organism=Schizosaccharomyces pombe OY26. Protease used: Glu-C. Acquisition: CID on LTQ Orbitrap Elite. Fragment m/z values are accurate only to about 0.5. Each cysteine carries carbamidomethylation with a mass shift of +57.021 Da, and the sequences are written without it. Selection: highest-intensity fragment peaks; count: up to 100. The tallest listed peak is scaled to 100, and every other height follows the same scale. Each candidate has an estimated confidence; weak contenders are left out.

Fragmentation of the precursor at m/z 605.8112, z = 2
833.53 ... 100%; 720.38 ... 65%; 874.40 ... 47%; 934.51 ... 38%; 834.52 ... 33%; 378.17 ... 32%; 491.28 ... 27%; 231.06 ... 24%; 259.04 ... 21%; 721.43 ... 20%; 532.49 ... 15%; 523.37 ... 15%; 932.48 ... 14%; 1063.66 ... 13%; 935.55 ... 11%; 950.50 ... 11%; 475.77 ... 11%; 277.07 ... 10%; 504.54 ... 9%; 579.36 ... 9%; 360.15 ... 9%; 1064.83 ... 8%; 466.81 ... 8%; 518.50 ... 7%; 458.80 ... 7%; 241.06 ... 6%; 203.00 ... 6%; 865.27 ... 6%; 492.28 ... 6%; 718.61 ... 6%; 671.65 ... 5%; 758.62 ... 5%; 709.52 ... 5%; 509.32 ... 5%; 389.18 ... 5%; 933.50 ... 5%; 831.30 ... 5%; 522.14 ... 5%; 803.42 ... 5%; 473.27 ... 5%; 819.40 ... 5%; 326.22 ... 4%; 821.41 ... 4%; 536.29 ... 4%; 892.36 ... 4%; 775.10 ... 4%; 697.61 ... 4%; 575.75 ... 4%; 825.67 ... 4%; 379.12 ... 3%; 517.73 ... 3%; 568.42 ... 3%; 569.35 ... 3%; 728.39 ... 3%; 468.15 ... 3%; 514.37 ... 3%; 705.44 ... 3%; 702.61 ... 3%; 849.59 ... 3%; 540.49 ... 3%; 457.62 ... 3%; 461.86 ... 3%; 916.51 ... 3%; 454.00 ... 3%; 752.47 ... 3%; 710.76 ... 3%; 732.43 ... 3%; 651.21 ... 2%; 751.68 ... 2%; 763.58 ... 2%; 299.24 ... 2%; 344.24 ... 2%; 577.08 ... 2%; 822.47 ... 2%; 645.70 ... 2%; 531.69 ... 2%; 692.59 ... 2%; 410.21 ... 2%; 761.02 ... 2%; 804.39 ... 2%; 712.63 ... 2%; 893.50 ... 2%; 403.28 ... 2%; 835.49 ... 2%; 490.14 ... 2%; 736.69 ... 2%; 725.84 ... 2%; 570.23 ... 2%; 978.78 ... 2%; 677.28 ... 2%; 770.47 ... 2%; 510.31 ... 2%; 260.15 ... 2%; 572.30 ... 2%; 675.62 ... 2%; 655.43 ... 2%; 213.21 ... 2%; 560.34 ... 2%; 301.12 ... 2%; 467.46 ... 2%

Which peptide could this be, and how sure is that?
- MTRFAIITEE (99%)

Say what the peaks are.
y2-H2O at 259.04, y2 at 277.07, y3-H2O at 360.15, y3 at 378.17, y3 13C at 379.12, b3 at 389.18, y4-H2O at 473.27, y4 at 491.28, y4 13C at 492.28, b9(2+) at 532.49, b4 at 536.29, a5 at 579.36, b6 at 720.38, b6 13C at 721.43, b7 at 833.53, b7 13C at 834.52, b8-H2O at 916.51, b8 at 934.51, b8 13C at 935.55, b9 at 1063.66, b9 13C at 1064.83